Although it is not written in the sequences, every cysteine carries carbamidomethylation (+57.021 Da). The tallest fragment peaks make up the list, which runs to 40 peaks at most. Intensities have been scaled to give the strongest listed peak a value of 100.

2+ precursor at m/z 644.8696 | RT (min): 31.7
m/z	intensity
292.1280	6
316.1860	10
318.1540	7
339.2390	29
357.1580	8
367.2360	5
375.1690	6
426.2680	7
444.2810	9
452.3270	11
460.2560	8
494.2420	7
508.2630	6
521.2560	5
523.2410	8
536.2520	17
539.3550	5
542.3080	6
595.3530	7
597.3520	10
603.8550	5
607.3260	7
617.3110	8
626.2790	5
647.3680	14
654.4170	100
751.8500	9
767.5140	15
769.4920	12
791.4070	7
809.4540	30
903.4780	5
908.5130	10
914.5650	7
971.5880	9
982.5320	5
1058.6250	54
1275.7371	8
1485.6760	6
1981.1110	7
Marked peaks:
316.1860 → y3+
444.2810 → y4+
654.4170 → y6+
914.5650 → y8+
971.5880 → y9+
1058.6250 → y10+
375.1690 → b4+
426.2680 → y4-H2O+
539.3550 → y5-H2O+
357.1580 → b4-H2O+
617.3110 → b6-H2O+
292.1280 → internal SGF
339.2390 → internal PLK
Top candidate: MVSGFIPLKPTV (99%)
Elemental formula: C61H101N13O15S; Precursor mass error: -1.1 ppm; Cleavages seen: 6 of 11; Precursor neutral mass: 1287.725 Da; Specificity: one end was not made by the enzyme; Order not fixed by the main ion series: M1-V2, F5-I6, P7-L8, P10-V12

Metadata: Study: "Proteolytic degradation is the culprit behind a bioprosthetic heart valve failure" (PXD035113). Taxonomy: Homo sapiens. Digestion protease: trypsin. Analysis was carried out on maXis.